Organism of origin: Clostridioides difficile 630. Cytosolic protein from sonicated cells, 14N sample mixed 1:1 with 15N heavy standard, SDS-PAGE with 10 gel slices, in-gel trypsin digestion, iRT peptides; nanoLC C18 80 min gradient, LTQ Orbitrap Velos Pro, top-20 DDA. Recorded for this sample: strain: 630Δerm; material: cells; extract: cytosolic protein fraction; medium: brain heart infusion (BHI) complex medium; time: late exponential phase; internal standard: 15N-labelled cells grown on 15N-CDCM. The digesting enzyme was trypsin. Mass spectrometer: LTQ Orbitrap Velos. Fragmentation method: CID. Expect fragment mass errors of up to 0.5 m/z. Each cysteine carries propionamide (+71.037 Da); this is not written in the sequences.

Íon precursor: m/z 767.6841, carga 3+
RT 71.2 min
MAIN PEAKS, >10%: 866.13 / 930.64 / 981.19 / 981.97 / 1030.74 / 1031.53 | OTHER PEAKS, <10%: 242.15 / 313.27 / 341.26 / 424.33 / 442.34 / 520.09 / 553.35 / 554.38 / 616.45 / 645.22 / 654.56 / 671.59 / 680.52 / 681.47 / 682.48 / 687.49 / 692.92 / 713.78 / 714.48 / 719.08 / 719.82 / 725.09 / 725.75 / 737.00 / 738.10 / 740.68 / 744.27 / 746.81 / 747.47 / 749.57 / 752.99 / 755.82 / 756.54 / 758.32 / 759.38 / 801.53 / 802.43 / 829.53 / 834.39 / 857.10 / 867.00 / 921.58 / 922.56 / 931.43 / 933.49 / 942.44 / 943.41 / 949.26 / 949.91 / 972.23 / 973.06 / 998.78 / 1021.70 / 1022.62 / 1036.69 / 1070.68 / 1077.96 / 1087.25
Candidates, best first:
- AGIVTEEELQEYM[Oxidation]DHFVM[Oxidation]K	0.98
PTMs: oxidation on M13 and oxidation on M18
Chemical formula: C100H153N23O35S2
Calculated mass: 2300.0341 Da
Precursor error: -1.6 ppm
Matched intensity: 56%
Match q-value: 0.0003
Residues whose order the peaks leave open: A1-I3, E11-K19
Matched peaks: 242.15: b3, 313.27: a4, 341.26: b4, 616.45: y9++, 680.52: y10++, 737.00: y11++, 866.13: y13++, 930.64: y14++, 942.44: b9, 943.41: b9 M+1, 981.19: y15++, 1030.74: y16++